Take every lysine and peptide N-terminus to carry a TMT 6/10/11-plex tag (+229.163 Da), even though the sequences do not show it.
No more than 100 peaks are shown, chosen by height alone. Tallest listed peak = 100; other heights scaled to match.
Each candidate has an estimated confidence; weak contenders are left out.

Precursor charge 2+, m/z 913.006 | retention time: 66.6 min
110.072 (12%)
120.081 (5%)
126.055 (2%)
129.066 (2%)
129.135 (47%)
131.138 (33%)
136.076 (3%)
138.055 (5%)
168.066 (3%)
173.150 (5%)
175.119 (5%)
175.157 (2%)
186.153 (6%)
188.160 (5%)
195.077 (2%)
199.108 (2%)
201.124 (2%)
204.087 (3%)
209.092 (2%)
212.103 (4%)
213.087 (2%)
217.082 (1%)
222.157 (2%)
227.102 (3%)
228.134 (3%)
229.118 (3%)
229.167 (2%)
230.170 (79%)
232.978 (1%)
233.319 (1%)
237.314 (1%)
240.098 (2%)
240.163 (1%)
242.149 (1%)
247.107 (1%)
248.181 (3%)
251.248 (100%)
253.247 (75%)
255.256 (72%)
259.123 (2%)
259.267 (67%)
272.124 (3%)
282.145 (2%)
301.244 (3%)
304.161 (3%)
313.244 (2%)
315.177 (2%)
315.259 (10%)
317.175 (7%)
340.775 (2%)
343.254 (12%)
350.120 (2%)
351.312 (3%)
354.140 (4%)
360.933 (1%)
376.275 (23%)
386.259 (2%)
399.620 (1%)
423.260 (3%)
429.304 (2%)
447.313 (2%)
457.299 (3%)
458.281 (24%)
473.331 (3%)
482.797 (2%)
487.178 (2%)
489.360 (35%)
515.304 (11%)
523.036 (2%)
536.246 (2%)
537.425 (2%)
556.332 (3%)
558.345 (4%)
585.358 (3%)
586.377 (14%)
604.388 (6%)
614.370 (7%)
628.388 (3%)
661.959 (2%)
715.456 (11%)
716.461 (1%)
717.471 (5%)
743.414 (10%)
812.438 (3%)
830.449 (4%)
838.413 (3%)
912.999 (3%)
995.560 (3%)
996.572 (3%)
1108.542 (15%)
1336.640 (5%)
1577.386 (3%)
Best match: LDGVESYDIDLK (high)
Mods: only the fixed ones; Molecular formula: C76[13C]8H135N15[15N]2O27; Matched intensity: 42%; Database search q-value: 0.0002; Protein match: HMA domain-containing protein (KIW84_064817, A0A9D4WDN4); Species: Pisum sativum
Identified fragments:
y1 376.275
y2 489.360
y3 604.388
y4 717.471
y6 995.560
b1 343.254
b2 458.281
b3 515.304
b4 614.370
b5 743.414
b6 830.449
b8 1108.542
b10 1336.640
y3-H2O 586.377
b6-H2O 812.438
a1 315.259
prec 2+ 912.999
internal DGV 272.124
Y immonium 136.076
intact tag 230.170
tag reporter 129.135
tag reporter 131.138
y6 isotope 996.572

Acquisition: The sample is from Lathyrus oleraceus subsp. oleraceus. The sample: material: seed protein isolate. Digestion: trypsin. Measurements were performed with Q Exactive as the instrument.